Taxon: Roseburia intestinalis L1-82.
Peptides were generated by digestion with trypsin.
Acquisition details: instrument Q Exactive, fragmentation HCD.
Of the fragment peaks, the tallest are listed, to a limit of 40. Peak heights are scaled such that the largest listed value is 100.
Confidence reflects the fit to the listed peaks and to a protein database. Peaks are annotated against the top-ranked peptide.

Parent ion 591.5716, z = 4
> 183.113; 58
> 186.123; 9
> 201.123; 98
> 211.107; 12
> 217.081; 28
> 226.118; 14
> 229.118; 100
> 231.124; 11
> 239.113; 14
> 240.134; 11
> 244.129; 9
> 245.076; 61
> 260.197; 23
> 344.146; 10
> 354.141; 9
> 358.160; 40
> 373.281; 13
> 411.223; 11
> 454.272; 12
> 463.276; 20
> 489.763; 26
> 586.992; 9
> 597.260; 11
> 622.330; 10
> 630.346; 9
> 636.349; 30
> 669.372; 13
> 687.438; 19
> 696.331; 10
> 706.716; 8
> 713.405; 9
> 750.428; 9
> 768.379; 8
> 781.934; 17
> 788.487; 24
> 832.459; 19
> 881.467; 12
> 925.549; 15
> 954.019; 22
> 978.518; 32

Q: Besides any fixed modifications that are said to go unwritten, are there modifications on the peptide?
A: Nope.

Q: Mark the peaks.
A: {"260.197": "y2 +LK", "373.281": "y3 +L", "687.438": "y7", "788.487": "y8 +T", "925.549": "y9 +H", "463.276": "y9^2+", "713.405": "y14^2+", "781.934": "y15^2+ +H", "832.459": "y16^2+ +T", "954.019": "y19^2+ +GSV", "636.349": "y19^3+", "669.372": "y20^3+ +V", "229.118": "b2 +LD", "358.160": "b3 +E", "454.272": "y9-H2O^2+", "211.107": "b2-H2O", "201.123": "a2", "186.123": "int. GK", "217.081": "int. DE-CO", "226.118": "int. VGS-H2O", "239.113": "int. TH", "244.129": "int. VGS", "245.076": "int. DE", "344.146": "int. DEV", "354.141": "int. THD"}

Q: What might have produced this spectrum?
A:
#1 LDEVGSVTHDVTGKHTGASVLLK: confident